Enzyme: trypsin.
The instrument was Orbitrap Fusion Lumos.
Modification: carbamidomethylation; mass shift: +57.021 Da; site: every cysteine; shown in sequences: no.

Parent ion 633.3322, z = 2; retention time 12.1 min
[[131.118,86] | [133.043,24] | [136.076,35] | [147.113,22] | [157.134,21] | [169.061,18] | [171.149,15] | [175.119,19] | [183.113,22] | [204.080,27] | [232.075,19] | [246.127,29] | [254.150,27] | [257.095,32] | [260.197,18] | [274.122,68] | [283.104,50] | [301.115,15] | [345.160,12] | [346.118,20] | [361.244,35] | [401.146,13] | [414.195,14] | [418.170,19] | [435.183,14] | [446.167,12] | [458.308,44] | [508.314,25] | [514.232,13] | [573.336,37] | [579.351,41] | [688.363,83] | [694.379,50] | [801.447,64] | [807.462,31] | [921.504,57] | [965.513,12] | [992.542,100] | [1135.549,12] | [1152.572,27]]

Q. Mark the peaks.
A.
* 147.113 = y1 +K
* 260.197 = y2 +I
* 361.244 = y3 +T
* 508.314 = y4 +F
* 579.351 = y5 +A
* 694.379 = y6 +D
* 807.462 = y7 +L
* 921.504 = y8 +N
* 992.542 = y9 +A
* 1152.572 = y10 +C
* 274.122 = b2 +LC
* 345.160 = b3 +A
* 1135.549 = y10-NH3
* 246.127 = a2
* 204.080 = internal CA-CO
* 232.075 = internal CA
* 346.118 = internal CAN
* 414.195 = internal ANLD
* 133.043 = Imm-C(cam)

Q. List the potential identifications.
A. LCANLDAFTIK (99%)

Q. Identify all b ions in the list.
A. b2 and b3.

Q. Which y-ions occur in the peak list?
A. y1, y2, y3, y4, y5, y6, y7, y8, y9 and y10.

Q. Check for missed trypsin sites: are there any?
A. None.

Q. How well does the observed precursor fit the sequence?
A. Theoretical m/z 633.3316; mass error +1.0 ppm.